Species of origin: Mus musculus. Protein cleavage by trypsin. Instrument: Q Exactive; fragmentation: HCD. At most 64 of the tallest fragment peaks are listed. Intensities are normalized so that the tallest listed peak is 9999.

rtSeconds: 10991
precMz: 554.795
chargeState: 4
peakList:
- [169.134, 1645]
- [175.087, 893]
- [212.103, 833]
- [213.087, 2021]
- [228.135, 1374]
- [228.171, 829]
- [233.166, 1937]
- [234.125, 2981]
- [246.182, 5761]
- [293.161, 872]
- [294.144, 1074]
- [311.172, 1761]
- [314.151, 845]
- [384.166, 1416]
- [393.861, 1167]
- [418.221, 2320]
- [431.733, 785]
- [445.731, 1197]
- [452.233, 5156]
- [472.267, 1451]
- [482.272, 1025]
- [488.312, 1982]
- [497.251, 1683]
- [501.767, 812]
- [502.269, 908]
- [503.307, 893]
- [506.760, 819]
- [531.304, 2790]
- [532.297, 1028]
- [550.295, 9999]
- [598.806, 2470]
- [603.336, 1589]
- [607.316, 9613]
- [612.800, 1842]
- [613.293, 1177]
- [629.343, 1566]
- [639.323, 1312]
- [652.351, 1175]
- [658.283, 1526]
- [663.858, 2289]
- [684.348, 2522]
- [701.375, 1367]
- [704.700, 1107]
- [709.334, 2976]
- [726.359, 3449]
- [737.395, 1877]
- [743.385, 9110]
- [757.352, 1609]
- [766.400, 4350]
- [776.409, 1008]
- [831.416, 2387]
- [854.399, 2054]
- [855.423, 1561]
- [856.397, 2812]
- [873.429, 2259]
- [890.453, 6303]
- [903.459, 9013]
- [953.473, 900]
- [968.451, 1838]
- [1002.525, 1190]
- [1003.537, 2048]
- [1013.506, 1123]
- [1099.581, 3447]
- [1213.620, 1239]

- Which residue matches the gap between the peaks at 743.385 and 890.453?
  The spacing comes out at 147.068. That corresponds to phenylalanine (F), residue mass 147.068.

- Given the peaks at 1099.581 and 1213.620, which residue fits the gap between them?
  The gap is 114.039, which matches asparagine (N), residue mass 114.043.

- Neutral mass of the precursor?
  2215.151 Da, from (m/z − 1.00728) × 4.

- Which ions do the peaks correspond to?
  246.18 -> y2, 488.31 -> y4, 603.34 -> y5, 766.40 -> y6, 903.46 -> y7, 452.23 -> y7^2, 1002.53 -> y8, 501.77 -> y8^2, 1099.58 -> y9, 550.30 -> y9^2, 1213.62 -> y10, 607.32 -> y10^2, 663.86 -> y11^2, 737.40 -> y12^2, 652.35 -> y16^3, 701.38 -> y17^3, 418.22 -> b3, 531.30 -> b4, 743.39 -> b6, 890.45 -> b7, 445.73 -> b7^2, 1003.54 -> b8, 502.27 -> b8^2, 228.17 -> y2-18, 726.36 -> b6-17, 873.43 -> b7-17, 234.13 -> a2, 503.31 -> a4, 212.10 -> int NP, 213.09 -> int PD, 228.14 -> int IN, 311.17 -> int NPV, 482.27 -> int RLPD, 497.25 -> int PVHY

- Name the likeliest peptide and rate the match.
  NFRLPDFINPVHYDLEVK [99%]